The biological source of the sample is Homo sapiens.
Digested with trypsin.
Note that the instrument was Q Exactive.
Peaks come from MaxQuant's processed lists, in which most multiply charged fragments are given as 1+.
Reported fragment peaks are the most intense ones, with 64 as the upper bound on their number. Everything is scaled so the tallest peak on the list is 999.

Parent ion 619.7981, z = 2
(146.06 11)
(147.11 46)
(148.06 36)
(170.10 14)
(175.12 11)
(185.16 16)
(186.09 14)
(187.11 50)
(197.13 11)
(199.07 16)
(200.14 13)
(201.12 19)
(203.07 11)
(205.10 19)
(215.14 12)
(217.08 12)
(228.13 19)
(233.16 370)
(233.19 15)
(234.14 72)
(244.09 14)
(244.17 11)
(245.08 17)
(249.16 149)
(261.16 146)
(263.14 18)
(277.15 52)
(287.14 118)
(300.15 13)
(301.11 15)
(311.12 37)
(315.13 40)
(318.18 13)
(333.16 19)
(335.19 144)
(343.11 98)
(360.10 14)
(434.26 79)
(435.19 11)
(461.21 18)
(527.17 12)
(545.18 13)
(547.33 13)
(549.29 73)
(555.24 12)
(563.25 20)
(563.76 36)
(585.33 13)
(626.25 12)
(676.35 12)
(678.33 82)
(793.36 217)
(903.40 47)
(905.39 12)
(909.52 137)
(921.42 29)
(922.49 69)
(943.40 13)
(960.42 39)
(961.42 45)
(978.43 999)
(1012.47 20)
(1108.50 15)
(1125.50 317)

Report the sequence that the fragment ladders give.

The uncharged mass of the precursor at m/z 619.7981 (2+) is 1237.582 Da.

In the y series, reading runs from the C-terminus and begins at water plus a proton (19.018):
y1 147.11: +128.09 = K
y2 234.14: +87.03 = S
y3 335.19: +101.05 = T
y4 434.26: +99.07 = V
y5 549.29: +115.03 = D
y6 678.33: +129.04 = E
y7 793.36: +115.03 = D
y8 921.42: +128.06 = Q
y9 978.43: +57.01 = G
y10 1125.50: +147.07 = F
From the last y ion to the intact peptide (MH+): 113.09 = L/I

b series, N-terminal residue first, counted from a proton (1.007):
b2 261.16: +260.15 = a gap that may be F + L/I (this step gives no order)
b3 318.18: +57.02 = G

The matching sequence is IFGQDEDVTSK, which has a calculated mass of 1237.583 Da. Note that the steps do not separate L from I.

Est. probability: 99%
Annotation: 147.11 = y1 | 186.09 = int. GQ | 201.12 = int. VT | 205.10 = int. FG | 217.08 = int. DE-28 | 233.16 = a2 | 234.14 = y2 | 244.09 = int. QD | 245.08 = int. DE | 261.16 = b2 | 301.11 = int. GQD | 318.18 = b3 | 333.16 = int. FGQ | 335.19 = y3 | 360.10 = int. DED | 434.26 = y4 | 461.21 = y8(2+) | 549.29 = y5 | 563.25 = y10(2+) | 678.33 = y6 | 793.36 = y7 | 903.40 = y8-18 | 921.42 = y8 | 960.42 = y9-18 | 961.42 = y9-17 | 978.43 = y9 | 1125.50 = y10